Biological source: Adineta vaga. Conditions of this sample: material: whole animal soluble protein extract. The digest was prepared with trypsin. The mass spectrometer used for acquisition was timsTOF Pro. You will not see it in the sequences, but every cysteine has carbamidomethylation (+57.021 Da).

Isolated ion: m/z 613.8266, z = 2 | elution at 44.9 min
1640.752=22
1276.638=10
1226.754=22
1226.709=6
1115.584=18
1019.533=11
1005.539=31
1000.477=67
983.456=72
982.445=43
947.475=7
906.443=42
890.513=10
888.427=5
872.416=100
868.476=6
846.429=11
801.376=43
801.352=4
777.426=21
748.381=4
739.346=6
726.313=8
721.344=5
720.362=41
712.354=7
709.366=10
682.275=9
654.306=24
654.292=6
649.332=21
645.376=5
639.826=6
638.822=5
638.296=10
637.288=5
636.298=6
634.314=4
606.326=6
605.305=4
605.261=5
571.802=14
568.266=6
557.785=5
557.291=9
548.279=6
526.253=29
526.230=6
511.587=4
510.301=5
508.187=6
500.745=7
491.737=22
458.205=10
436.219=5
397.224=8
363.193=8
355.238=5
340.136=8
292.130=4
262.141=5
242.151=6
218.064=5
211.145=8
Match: LLQAFQYTDK
Probability correct: 99%
Also possible: none
PTMs: none
Monoisotopic mass: 1225.6343 Da
Precursor mass error: +3.6 ppm
Share of listed intensity explained: 50%
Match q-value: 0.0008
Measured neutral mass: 1225.639 Da
Residues the ladder does not order: D9-K10
Ions assigned: [(262.141, "y_2"), (363.193, "y_3"), (526.253, "y_4"), (654.306, "y_5"), (801.376, "y_6"), (872.416, "y_7"), (1000.477, "y_8"), (500.745, "y_8 2+"), (557.291, "y_9 2+"), (355.238, "b_3"), (636.298, "y_5-H2O"), (637.288, "y_5-NH3"), (982.445, "y_8-H2O"), (983.456, "y_8-NH3"), (491.737, "y_8-H2O 2+"), (548.279, "y_9-H2O 2+"), (605.305, "precursor-NH3 2+"), (242.151, "int LQ"), (292.130, "int QY")]